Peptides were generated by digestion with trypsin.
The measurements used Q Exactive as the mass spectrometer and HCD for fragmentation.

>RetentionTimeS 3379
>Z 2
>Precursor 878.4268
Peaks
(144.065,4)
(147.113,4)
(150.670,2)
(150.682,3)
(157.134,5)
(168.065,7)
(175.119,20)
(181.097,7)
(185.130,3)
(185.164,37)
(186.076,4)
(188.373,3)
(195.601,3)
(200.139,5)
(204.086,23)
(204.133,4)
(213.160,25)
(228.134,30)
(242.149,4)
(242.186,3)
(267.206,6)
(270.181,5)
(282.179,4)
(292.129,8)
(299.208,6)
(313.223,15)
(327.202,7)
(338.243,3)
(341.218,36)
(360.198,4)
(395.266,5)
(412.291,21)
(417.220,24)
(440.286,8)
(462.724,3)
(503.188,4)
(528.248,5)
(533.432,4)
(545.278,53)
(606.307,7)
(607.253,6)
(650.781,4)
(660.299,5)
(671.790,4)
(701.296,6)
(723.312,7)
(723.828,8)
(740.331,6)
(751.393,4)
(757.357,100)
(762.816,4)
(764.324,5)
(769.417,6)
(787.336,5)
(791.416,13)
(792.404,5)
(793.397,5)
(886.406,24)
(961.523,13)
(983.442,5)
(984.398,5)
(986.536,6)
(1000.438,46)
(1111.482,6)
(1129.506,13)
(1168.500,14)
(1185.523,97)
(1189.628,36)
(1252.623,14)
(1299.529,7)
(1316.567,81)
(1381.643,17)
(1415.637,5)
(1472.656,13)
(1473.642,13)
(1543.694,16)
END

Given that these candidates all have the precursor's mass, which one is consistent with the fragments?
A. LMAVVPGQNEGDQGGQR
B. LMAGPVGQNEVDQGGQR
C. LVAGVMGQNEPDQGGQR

(C)

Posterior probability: 99%
Labelled peaks:
y1 +R	175.12
y3 +GQ	360.20
y4 +G	417.22
y5 +Q	545.28
y6 +D	660.30
y7 +P	757.36
y8 +E	886.41
y9 +N	1000.44
y11 +GQ	1185.52
y12 +M	1316.57
y13 +V	1415.64
y14 +G	1472.66
y15 +A	1543.69
b2 +LV	213.16
b4 +AG	341.22
b5 +V	440.29
y5-NH3	528.25
y7-NH3	740.33
y10-NH3	1111.48
y11-NH3	1168.50
y12-NH3	1299.53
a2	185.16
a4	313.22
a5	412.29
VAG internal	228.13
VAGV internal	327.20